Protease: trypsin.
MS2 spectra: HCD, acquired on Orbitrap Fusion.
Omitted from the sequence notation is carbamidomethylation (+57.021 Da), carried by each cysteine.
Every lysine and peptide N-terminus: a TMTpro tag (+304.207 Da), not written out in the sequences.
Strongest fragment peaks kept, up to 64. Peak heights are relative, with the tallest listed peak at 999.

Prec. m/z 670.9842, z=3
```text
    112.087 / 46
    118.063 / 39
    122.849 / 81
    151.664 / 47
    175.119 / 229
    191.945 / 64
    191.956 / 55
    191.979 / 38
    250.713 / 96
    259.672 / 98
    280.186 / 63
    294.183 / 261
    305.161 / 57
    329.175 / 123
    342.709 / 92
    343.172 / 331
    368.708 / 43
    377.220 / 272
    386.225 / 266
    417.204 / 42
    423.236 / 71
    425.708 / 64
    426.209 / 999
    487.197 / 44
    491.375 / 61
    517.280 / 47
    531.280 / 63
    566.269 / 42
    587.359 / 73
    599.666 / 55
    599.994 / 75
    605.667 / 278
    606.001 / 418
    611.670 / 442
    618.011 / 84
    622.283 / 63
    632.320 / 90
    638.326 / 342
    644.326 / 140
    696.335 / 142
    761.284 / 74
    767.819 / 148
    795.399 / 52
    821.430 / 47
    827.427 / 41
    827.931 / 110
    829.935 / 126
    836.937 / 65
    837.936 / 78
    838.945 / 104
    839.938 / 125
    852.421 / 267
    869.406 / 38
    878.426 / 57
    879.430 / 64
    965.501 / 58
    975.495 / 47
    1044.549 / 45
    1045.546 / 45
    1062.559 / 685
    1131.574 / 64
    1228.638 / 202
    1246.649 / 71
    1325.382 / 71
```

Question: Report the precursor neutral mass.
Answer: With 1.00728 as the proton mass, (m/z − 1.00728) × 3 = 2009.931 Da.

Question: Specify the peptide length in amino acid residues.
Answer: The peptide has 15 residues.

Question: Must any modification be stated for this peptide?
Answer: Yes: phosphorylation on S3 and phosphorylation on S5.

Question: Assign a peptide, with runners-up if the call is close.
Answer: GRS[Phospho]PS[Phospho]PLGVGSETFR [0.99]

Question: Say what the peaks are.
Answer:
- y1, 175.119
- y3, 423.236
- y6, 696.335
- y7, 795.399
- y8, 852.421
- y9, 965.501
- y10, 1062.559
- b2^2, 259.672
- b3^2, 343.172
- y2-NH3, 305.161
- y5-NH3, 622.283
- y10-H2O, 1044.549
- y11-H3PO4, 1131.574
- y12-H3PO4, 1228.638
- b3-H3PO4, 587.359
- b3-H3PO4^2, 294.183
- b4-H3PO4^2, 342.709
- b5-H3PO4^2, 426.209
- b7-H3PO4^2, 531.280
- precursor-H3PO4^3, 638.326
- immonium R-NH3, 112.087
- y10-H2O 13C, 1045.546